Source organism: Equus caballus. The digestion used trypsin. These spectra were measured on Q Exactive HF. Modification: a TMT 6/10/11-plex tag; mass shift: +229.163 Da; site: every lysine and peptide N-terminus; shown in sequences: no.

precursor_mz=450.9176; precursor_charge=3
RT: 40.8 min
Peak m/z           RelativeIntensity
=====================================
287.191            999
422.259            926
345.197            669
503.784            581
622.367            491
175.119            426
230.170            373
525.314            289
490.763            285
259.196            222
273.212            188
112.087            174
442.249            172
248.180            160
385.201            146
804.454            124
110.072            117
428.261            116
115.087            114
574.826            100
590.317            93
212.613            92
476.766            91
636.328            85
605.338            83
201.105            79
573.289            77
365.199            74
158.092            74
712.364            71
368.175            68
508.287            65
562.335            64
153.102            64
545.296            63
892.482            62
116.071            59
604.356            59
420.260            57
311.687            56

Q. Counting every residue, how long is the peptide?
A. Its length is 10 residues.

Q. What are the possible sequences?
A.
1. DPMRPPGPVR (prob. 99%)

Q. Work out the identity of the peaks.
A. 112.09 imm. R-NH3, 158.09 y1-NH3, 175.12 y1, 230.17 whole tag, 311.69 y6^2, 345.20 b1, 365.20 b4^2, 385.20 PMR internal, 428.26 y4, 442.25 b2, 490.76 b7^2, 503.78 y9^2, 508.29 y5-NH3, 525.31 y5, 545.30 a3, 573.29 b3, 605.34 y6-NH3, 622.37 y6, 636.33 PMRPPG internal, 712.36 b4-NH3, 892.48 y8-NH3

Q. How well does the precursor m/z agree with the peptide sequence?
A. Computed m/z 450.9220, giving -9.7 ppm error.

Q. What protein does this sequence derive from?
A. Immunoglobulin-like and fibronectin type III domain-containing protein 1 (A0A3Q2HDI2), residues 2234 to 2243 (shared; other genes: 2).

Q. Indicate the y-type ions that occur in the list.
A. y1, y4, y5, y6 and y9.

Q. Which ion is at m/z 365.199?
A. m/z 365.199 represents b4^2, namely the first 4 residues (DPMR), charge 2+.